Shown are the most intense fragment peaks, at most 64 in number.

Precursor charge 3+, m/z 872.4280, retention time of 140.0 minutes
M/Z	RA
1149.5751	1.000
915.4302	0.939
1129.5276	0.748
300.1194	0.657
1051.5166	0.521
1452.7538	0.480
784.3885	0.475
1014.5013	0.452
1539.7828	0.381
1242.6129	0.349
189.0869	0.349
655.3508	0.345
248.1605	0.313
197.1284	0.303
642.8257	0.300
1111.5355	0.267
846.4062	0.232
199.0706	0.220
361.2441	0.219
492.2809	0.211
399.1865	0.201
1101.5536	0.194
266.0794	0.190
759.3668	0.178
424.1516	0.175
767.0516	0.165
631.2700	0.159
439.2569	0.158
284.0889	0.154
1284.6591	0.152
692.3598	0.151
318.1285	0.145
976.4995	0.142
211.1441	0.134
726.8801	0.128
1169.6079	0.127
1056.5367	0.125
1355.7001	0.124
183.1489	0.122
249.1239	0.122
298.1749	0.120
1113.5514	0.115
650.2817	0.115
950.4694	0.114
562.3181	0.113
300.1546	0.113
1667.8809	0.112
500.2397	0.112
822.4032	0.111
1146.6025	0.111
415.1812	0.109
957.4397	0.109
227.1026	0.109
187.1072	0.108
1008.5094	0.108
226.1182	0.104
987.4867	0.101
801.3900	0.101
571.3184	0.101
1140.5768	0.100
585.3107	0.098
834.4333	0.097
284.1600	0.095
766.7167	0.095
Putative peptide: TSEPVSDTMKSPLLDVMEYMITK
Estimated confidence: 0.99
Modifications: none; Chemical formula: C113H187N25O39S3; Intensity explained: 71%; Bond coverage: 17 of 22; Protein: Uncharacterized protein (NEMVEDRAFT_v1g236748, A7RYG0); Observed mass: 2614.262 Da
Assignments: 248.1605 is y2; 361.2441 is y3; 492.2809 is y4; 655.3508 is y5; 784.3885 is y6; 915.4302 is y7; 1014.5013 is y8; 1129.5276 is y9; 1242.6129 is y10; 1355.7001 is y11; 1452.7538 is y12; 726.8801 is y12²⁺; 1539.7828 is y13; 1667.8809 is y14; 834.4333 is y14²⁺; 1051.5166 is y18²⁺; 1149.5751 is y20²⁺; 766.7167 is y20³⁺; 189.0869 is b2; 318.1285 is b3; 415.1812 is b4; 801.3900 is b15²⁺; 1140.5768 is y20-H2O²⁺; 300.1194 is b3-H2O; 183.1489 is internal PL-CO; 187.1072 is internal VS; 197.1284 is internal PV; 211.1441 is internal PL; 227.1026 is internal EP; 284.1600 is internal PVS; 298.1749 is internal SPL; 399.1865 is internal PVSD; 424.1516 is internal MEY; 439.2569 is internal PLLD; 767.0516 is y20³⁺ M+1

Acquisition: The biological source of the sample is Nematostella vectensis. Protein digestion was performed with trypsin. Acquisition details: instrument Q Exactive, fragmentation HCD.